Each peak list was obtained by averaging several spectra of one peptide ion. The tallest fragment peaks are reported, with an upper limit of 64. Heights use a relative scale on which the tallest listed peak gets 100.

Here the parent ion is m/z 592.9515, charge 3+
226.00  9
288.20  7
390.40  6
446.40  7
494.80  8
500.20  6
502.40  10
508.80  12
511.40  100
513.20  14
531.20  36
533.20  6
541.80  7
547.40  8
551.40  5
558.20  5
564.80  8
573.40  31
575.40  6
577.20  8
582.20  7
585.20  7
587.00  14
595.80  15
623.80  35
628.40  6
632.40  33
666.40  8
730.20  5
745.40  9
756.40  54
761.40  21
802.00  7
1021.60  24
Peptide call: KEASDPQPYEGESALR
Match confidence: 0.99
Lower-ranked matches: nothing close
Backbone bonds with an ion: 8 of 15; Stretches of unproven order: K1-D5, P8-Y9, G11-E12, S13-A14
Labelled peaks:
226.00  9 <?>
288.20  7 <?>
390.40  6 <?>
446.40  7 <y4>
494.80  8 <?>
500.20  6 <?>
502.40  10 <y9-H2O²⁺>
508.80  12 <b9²⁺>
511.40  100 <y9²⁺>
513.20  14 <b5-H2O>
531.20  36 <b5>
533.20  6 <?>
541.80  7 <?>
547.40  8 <?>
551.40  5 <?>
558.20  5 <?>
564.80  8 <?>
573.40  31 <b10²⁺>
575.40  6 <?>
577.20  8 <?>
582.20  7 <?>
585.20  7 <?>
587.00  14 <precursor-H2O³⁺>
595.80  15 <?>
623.80  35 <y11²⁺>
628.40  6 <b6>
632.40  33 <y6>
666.40  8 <b12²⁺>
730.20  5 <?>
745.40  9 <b14²⁺>
756.40  54 <b7>
761.40  21 <y7>
802.00  7 <b15²⁺>
1021.60  24 <y9>

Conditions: The material is from Danio rerio. The peptide ions were fragmented by CID. Fragment m/z values are accurate only to about 0.5.